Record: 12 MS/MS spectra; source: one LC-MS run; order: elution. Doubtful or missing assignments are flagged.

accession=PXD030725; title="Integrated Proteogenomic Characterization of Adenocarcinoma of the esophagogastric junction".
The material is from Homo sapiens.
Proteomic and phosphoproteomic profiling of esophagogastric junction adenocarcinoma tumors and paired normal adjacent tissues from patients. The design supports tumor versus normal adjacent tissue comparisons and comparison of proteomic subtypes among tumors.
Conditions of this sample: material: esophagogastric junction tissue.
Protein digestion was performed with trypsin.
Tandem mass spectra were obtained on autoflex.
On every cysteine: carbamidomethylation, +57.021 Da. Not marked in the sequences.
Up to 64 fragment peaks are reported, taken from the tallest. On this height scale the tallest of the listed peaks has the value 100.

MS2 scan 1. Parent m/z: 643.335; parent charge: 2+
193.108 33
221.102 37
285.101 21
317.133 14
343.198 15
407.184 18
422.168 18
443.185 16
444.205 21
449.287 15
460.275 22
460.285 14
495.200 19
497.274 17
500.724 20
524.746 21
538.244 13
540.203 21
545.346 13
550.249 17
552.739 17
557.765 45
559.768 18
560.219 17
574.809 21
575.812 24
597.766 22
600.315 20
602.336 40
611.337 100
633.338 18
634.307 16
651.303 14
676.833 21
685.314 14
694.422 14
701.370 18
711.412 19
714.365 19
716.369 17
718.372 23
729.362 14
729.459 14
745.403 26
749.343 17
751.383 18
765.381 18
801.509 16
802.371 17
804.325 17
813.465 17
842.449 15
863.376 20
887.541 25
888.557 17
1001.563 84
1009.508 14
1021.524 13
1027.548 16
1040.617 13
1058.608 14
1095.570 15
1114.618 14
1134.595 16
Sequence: HM[Oxidation]NSAGVLATLR, 90%
Formula: C53H92N18O17S
Matched intensity: 23%
Precursor neutral mass: 1284.655 Da
Interpreted peaks: b2-CH4SO = 221.102; b2 = 285.101; y4 = 460.285; y11++ = 574.809; precursor-CH4SO++ = 611.337; y7 = 729.459; y9 = 887.541; y10 = 1001.563

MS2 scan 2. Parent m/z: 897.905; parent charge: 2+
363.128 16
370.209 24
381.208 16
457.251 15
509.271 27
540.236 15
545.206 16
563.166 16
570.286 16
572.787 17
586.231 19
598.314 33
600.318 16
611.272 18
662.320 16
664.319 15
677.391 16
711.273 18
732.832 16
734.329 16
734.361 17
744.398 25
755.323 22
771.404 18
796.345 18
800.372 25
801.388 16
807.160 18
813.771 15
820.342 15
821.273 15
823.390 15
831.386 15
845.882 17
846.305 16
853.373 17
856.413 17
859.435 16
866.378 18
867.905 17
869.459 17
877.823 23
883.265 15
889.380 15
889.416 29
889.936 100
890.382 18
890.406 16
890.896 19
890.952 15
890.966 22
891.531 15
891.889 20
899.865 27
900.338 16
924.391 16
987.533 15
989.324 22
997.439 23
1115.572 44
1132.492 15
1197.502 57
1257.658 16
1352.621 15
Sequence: GLQVEASDTCAQCLSR, 90%
Formula: C70H119N23O28S2
Matched intensity: 16%
Precursor neutral mass: 1793.795 Da
Interpreted peaks: b4-NH3 = 381.208; b5-H2O = 509.271; b6 = 598.314; y6 = 734.361; b8 = 800.372; precursor-NH3++ = 889.380; b11 = 1132.492; y10 = 1197.502

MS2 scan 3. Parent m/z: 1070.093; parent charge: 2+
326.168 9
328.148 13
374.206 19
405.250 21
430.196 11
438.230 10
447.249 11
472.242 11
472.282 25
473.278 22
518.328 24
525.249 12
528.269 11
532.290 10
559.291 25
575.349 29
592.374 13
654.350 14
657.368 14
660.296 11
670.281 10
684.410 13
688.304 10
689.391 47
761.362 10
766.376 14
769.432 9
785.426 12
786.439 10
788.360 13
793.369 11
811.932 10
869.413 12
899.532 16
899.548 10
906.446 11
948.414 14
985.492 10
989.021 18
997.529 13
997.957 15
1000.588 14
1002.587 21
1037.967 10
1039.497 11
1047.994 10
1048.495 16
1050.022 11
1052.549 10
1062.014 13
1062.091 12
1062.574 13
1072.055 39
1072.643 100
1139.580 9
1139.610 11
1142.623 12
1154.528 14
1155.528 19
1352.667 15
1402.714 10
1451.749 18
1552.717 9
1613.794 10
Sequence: KYILGNPLTPGVTQGPQIDK, 90%
Formula: C97H159N25O29
Matched intensity: 22%
Precursor neutral mass: 2138.171 Da
Interpreted peaks: b3 = 405.250; b4 = 518.328; b5 = 575.349; y6 = 657.368; b6 = 689.391; b7-NH3 = 769.432; y7 = 785.426; b7 = 786.439; b8 = 899.532; y19-NH3++ = 997.529; b9 = 1000.588; y11 = 1139.610
Another precursor seems to contribute: TPEVTCVVVDVSHEDPEVK (2+), giving b3 = 328.148; b5 = 528.269; y9 = 1039.497; y10 = 1154.528; y12 = 1352.667

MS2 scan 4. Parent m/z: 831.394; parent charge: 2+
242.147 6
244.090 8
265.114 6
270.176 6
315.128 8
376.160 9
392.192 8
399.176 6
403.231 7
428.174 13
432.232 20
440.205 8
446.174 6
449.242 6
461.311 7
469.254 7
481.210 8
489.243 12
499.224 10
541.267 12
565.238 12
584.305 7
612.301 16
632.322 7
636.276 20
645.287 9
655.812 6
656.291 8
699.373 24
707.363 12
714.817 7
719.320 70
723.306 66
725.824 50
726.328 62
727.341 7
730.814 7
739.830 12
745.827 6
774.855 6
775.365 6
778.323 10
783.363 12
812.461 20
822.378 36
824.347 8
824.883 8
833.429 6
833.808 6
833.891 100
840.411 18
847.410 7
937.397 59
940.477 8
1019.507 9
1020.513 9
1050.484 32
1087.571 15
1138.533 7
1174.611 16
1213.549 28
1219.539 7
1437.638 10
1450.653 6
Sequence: AITYYLDVSAECTR, 99%
Formula: C72H112N18O25S
Matched intensity: 31%
Precursor neutral mass: 1660.773 Da
Interpreted peaks: b4 = 449.242; int ITYY = 541.267; y4 = 565.238; a5 = 584.305; b5 = 612.301; y5 = 636.276; y6 = 723.306; y12-NH3++ = 730.814; y7 = 822.378; b7 = 840.411; y8 = 937.397; y9 = 1050.484; y10 = 1213.549

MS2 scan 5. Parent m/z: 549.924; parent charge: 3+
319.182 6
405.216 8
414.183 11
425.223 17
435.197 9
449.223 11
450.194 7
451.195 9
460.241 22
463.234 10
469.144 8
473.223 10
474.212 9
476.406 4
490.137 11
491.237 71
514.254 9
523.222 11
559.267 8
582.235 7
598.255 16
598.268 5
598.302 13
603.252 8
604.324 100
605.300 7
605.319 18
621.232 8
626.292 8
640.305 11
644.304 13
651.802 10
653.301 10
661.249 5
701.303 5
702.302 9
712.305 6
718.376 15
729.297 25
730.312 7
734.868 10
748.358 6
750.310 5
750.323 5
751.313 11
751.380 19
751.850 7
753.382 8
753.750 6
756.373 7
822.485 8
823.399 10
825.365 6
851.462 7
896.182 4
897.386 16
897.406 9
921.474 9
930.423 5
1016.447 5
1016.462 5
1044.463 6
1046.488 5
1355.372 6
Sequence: FPTHDMPAFIQMGR, 90%
Formula: C74H110N20O19S2
Matched intensity: 42%
Precursor neutral mass: 1646.750 Da
Interpreted peaks: y8++ = 460.241; y4-H2O = 473.223; y4-NH3 = 474.212; y4 = 491.237; b5 = 598.255; y5 = 604.324; y11++ = 651.802; a6 = 701.303; b6 = 729.297; y6 = 751.380; b8 = 897.386; a9 = 1016.462; b9 = 1044.463

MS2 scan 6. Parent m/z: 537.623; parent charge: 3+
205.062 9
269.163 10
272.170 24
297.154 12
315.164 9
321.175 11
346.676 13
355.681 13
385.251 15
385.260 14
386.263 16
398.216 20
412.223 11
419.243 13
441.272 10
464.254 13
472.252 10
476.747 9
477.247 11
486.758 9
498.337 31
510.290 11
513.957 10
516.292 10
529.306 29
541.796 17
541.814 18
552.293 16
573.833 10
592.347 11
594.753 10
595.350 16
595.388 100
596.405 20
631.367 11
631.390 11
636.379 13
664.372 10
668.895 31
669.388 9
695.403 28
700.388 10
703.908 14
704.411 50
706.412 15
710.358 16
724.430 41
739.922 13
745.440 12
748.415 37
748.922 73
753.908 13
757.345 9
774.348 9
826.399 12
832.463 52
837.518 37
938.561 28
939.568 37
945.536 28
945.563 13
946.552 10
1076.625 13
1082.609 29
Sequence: GM[Oxidation]AFLHTLEPLIPR, 99%
Formula: C74H119N19O19S
Matched intensity: 32%
Precursor neutral mass: 1609.847 Da
Interpreted peaks: b2 = 205.062; y2 = 272.170; y3 = 385.251; int FLH = 398.216; b5-CH4SO = 472.252; y4 = 498.337; precursor-CH4SO+++ = 516.292; y9-H2O++ = 529.306; y5 = 595.388; y12++ = 703.908; b7-CH4SO = 710.358; y6 = 724.430; b7 = 774.348; y7 = 837.518; y8 = 938.561

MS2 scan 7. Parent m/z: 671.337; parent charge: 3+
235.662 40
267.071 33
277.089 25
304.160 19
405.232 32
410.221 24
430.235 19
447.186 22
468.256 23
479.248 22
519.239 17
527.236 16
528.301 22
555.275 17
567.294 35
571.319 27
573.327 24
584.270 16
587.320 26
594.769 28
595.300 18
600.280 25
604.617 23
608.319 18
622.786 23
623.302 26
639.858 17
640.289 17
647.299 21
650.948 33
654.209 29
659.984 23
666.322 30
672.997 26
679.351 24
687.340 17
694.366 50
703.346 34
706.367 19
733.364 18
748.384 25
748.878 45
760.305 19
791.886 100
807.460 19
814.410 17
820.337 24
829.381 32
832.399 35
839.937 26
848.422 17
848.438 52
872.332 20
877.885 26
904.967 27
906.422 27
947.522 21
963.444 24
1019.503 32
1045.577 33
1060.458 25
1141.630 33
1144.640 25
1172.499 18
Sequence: LAHSWVLQNMENWVER, 99%
Formula: C90H134N26O25S
Matched intensity: 16%
Precursor neutral mass: 2010.989 Da
Interpreted peaks: y2 = 304.160; b8++ = 468.256; y9-NH3++ = 594.769; b5 = 595.300; b6 = 694.366; y5 = 703.346; b7 = 807.460; y6 = 832.399; y7 = 963.444; y8-NH3 = 1060.458

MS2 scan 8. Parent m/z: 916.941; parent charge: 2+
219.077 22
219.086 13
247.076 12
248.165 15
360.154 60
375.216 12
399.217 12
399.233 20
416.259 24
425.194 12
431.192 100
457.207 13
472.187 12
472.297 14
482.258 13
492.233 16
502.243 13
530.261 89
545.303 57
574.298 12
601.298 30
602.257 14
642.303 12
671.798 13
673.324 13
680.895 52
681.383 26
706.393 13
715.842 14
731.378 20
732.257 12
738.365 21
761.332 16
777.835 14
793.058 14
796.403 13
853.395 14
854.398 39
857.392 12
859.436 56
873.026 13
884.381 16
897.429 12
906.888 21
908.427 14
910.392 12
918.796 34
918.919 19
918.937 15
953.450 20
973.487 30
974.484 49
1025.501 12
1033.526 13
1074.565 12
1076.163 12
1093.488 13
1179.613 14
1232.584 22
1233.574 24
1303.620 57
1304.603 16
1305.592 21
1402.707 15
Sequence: DMLAVACVNQWEQLR, 99%
Formula: C78H125N23O24S2
Matched intensity: 45%
Precursor neutral mass: 1831.867 Da
Interpreted peaks: a2 = 219.077; b2 = 247.076; b3 = 360.154; y3-NH3 = 399.233; y3 = 416.259; b4 = 431.192; b5 = 530.261; y4 = 545.303; b6 = 601.298; y5 = 731.378; b7 = 761.332; y6 = 859.436; precursor-NH3++ = 908.427; y7 = 973.487; y9 = 1232.584; y10 = 1303.620; y11 = 1402.707

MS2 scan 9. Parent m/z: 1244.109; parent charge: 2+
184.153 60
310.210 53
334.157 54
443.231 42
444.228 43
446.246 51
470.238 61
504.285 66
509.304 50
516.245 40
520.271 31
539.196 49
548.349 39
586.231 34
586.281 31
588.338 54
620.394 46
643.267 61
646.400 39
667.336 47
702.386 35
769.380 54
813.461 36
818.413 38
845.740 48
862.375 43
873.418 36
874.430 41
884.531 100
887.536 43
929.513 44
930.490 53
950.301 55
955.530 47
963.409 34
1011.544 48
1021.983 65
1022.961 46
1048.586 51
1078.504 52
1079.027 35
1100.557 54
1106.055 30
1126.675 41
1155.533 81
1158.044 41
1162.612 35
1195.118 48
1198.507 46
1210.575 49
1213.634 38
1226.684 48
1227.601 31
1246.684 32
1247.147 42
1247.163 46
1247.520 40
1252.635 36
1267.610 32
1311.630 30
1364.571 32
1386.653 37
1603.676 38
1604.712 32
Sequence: IPVCIEDECNMELPPAALLFR, 65%; something else, 35%
Precursor neutral mass: 2486.203 Da
Interpreted peaks: b3 = 310.210; b4 = 470.238; y4 = 548.349; y8 = 884.531; y10 = 1126.675; b13 = 1603.676

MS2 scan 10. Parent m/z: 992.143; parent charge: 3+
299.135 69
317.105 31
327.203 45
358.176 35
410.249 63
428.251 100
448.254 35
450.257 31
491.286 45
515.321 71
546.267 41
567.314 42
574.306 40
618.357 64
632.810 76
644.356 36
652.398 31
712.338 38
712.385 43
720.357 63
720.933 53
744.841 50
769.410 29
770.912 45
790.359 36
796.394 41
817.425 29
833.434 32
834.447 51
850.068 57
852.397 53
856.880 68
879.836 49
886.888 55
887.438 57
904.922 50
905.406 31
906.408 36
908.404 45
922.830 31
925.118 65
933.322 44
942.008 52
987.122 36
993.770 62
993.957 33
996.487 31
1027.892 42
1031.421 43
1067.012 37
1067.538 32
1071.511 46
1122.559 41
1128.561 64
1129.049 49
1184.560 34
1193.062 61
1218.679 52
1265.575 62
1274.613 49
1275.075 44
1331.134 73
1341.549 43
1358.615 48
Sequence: NSLIYELFSVMVHSGSAAGGHYYACIK, 60%; something else, 40%
Precursor neutral mass: 2973.407 Da
Interpreted peaks: b4 = 428.251; y14-H2O++ = 712.338; b6 = 720.357; b7 = 833.434; y17++ = 904.922; y25+++ = 925.118; b9 = 1067.538; y20++ = 1071.511; y23-NH3++ = 1265.575

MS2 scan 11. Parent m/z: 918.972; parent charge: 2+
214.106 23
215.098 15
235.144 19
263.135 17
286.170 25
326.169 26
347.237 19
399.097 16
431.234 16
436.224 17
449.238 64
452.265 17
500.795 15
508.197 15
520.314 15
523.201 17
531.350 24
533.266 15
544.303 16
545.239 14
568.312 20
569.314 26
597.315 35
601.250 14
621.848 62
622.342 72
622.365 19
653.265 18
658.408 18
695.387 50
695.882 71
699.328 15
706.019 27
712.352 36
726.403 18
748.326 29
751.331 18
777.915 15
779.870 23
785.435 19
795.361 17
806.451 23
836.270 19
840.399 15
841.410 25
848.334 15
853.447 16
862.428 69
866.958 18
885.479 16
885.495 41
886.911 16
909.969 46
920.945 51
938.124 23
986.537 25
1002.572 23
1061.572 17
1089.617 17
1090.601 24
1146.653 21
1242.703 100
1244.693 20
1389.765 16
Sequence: LPDVCYSWWVLASLK, 90%
Formula: C88H129N19O22S
Matched intensity: 14%
Precursor neutral mass: 1835.929 Da
Interpreted peaks: b3 = 326.169; y5 = 531.350; b6 = 748.326; y14++ = 862.428; precursor-H2O++ = 909.969; y8 = 1002.572; y9 = 1089.617

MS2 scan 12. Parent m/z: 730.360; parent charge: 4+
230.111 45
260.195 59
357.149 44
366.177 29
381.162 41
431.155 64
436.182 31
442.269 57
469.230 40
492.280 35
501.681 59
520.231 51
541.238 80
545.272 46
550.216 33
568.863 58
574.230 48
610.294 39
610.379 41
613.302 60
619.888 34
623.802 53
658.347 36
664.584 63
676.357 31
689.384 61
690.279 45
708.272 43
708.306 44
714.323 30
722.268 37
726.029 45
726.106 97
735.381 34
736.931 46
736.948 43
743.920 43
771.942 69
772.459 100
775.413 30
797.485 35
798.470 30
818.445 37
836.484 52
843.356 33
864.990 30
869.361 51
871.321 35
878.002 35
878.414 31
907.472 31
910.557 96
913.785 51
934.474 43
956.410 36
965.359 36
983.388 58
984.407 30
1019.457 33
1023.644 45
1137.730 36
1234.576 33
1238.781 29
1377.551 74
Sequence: DLHLDCDNYTEAAYTLLLHTWLLK, 90%
Formula: C133H200N32O40S
Matched intensity: 25%
Precursor neutral mass: 2917.411 Da
Interpreted peaks: y2 = 260.195; b3 = 366.177; y9++ = 568.863; y10-H2O++ = 610.379; precursor-NH3++++ = 726.106; y13++ = 771.942; y14++ = 836.484; b7 = 869.361; y15-H2O++ = 878.002; y7 = 910.557; b8-H2O = 965.359; b8 = 983.388; y8 = 1023.644